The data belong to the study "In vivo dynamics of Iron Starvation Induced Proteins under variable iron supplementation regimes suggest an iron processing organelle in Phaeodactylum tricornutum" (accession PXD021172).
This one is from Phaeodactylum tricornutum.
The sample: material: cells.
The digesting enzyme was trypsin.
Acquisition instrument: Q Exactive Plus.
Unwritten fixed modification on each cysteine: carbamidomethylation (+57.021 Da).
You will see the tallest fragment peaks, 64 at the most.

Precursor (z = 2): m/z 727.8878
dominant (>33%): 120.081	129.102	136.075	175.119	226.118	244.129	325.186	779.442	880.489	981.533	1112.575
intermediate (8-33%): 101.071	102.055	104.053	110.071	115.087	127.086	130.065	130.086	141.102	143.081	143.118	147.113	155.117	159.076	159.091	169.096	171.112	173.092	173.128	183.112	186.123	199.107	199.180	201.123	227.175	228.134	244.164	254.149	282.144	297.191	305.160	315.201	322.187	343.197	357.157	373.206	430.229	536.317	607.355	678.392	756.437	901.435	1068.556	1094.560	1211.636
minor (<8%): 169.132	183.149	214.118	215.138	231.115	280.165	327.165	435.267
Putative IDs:
#1 AATVMTTTAATLFR | confident, 99%
PTMs: none
Precursor mass error: +0.8 ppm
Explained intensity: 65%
Bond coverage: 12 of 13
From protein: Cyclic nucleotide-binding domain-containing protein (PTTT1_LOCUS46692, A0A8J9SDY8)
Location: 102-115
Neutral mass: 1453.761 Da
Explained peaks: 104.05: immonium M; 115.09: a2; 120.08: immonium F; 143.08: b2; 173.09: int. AT; 173.13: int. TV-CO; 175.12: y1; 183.11: int. TV-H2O; 201.12: int. TV; 215.14: int. TL; 226.12: b3-H2O; 231.12: int. VM; 244.13: b3; 305.16: y2-NH3; 315.20: a4; 322.19: y2; 325.19: b4-H2O; 343.20: b4; 435.27: y3; 536.32: y4; 607.36: y5; 678.39: y6; 779.44: y7; 880.49: y8; 901.44: b10-H2O; 981.53: y9; 1094.56: y10-H2O; 1112.58: y10; 1211.64: y11